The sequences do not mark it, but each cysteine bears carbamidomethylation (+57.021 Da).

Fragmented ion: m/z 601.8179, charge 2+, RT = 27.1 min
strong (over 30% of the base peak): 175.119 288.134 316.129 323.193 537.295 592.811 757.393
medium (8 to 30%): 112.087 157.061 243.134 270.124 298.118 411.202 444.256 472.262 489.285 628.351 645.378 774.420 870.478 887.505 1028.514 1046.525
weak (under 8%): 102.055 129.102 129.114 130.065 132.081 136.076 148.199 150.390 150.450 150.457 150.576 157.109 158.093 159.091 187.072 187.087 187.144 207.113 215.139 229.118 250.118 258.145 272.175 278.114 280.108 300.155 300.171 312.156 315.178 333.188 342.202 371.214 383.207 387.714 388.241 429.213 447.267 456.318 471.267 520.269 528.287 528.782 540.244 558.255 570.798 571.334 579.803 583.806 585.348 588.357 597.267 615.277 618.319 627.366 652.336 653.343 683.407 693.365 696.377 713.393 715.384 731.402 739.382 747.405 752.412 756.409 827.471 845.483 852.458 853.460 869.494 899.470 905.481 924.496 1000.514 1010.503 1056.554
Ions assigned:
| m/z | ion |
|---|---|
| 175.12 | y1 +R |
| 388.24 | y3 +GR |
| 489.29 | y4 +T |
| 588.36 | y5 +V |
| 645.38 | y6 +G |
| 323.19 | y6++ |
| 774.42 | y7 +E |
| 387.71 | y7++ |
| 887.51 | y8 +I |
| 444.26 | y8++ |
| 537.30 | y9++ +W |
| 316.13 | b2 +EW |
| 429.21 | b3 +I |
| 558.26 | b4 +E |
| 615.28 | b5 +G |
| 1028.51 | b9 |
| 157.11 | y1-H2O |
| 158.09 | y1-NH3 |
| 371.21 | y3-NH3 |
| 472.26 | y4-NH3 |
| 571.33 | y5-NH3 |
| 627.37 | y6-H2O |
| 628.35 | y6-NH3 |
| 756.41 | y7-H2O |
| 757.39 | y7-NH3 |
| 869.49 | y8-H2O |
| 870.48 | y8-NH3 |
| 1056.55 | y9-NH3 |
| 528.29 | y9-H2O++ |
| 528.78 | y9-NH3++ |
| 298.12 | b2-H2O |
| 411.20 | b3-H2O |
| 540.24 | b4-H2O |
| 597.27 | b5-H2O |
| 1010.50 | b9-H2O |
| 102.06 | a1 |
| 288.13 | a2 |
| 1000.51 | a9 |
| 592.81 | prec-H2O++ |
| 187.07 | internal-EG |
| 215.14 | internal-IE-CO |
| 243.13 | internal-IE |
| 258.15 | internal-GVT |
| 272.18 | internal-WI-CO |
| 300.16 | internal-IEG |
| 300.17 | internal-WI |
| 315.18 | internal-TGR |
| 112.09 | imm. R-NH3 |
| 129.11 | imm. R |
| 159.09 | imm. W |
Suggested sequence: EWIEGVTGRR (0.99)
Elemental formula: C52H83N17O16; Monoisotopic mass: 1201.6204 Da; Explained intensity: 79%; Bond coverage: 8 of 9; Protein match: Calponin-1 (CNN1, P51911); Position in protein: 36-45; Protein's organism: Homo sapiens; Observed mass: 1201.621 Da; Order not fixed by the main ion series: G8-R9

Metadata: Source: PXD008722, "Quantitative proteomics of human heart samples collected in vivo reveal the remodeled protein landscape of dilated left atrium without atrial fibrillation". Sample source (organism): Homo sapiens. Sample details: material: right atrium biopsy; clinical group: mitral valve regurgitation; fraction: 12. The peptides result from digestion with trypsin. Acquired on Q Exactive with HCD.